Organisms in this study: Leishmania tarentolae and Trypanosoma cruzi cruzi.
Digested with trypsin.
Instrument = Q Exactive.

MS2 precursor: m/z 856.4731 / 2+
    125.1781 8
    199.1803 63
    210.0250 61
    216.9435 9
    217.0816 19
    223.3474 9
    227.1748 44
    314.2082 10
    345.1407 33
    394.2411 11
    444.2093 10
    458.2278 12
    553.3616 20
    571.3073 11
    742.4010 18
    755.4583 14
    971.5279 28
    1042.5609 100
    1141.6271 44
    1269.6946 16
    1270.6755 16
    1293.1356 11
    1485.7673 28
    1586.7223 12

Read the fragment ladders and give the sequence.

The precursor ion at m/z 856.4731 carries charge 2+, so its neutral mass is 1710.932 Da.

y series | from C-terminus | start H2O + H+ (19.018):
y? 553.3616: +534.3438 = an unassigned stretch
y? 755.4583: +202.0967 = a gap consistent with A + M, or T + T
y? 971.5279: +216.0696 = a gap consistent with D + T, or E + S
y? 1042.5609: +71.0330 = A
y? 1141.6271: +99.0662 = V
y? 1269.6946: +128.0675 = Q
y? 1485.7673: +216.0727 = a gap consistent with D + T, or E + S
End of the y ladder to MH+: 226.17 = possibly L/I + L/I

b series, read from the N-terminus, starting from a proton (1.007):
b2 227.1748: +226.1675 = possibly L/I + L/I
b3 314.2082: +87.0334 = S
b5 571.3073: +257.0991 = a gap consistent with A + W, or C(+57.02) + P, or E + Q

b 314.2082 plus y 1269.6946 differs from the neutral mass plus two protons by 129.04 = E

From these steps alone: <226.1675>SEQVA<216.0696><202.0967><534.3438>.

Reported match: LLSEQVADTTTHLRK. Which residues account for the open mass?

LL accounts for the 226.1675 gap (calc. 226.168).
DT accounts for the 216.0696 gap (calc. 216.075).
TT accounts for the 202.0967 gap (calc. 202.095).
HLRK accounts for the 534.3438 gap (calc. 534.339).
The peptide's calculated mass is 1710.926 Da.

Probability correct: 99%
Marked peaks: {"553.3616": "y4", "755.4583": "y6 +TT", "971.5279": "y8 +DT", "1042.5609": "y9 +A", "1141.6271": "y10 +V", "1269.6946": "y11 +Q", "1485.7673": "y13 +SE", "227.1748": "b2 +LL", "314.2082": "b3 +S", "571.3073": "b5 +EQ", "199.1803": "a2", "217.0816": "SE internal", "345.1407": "SEQ internal", "444.2093": "SEQV internal", "458.2278": "LSEQ internal"}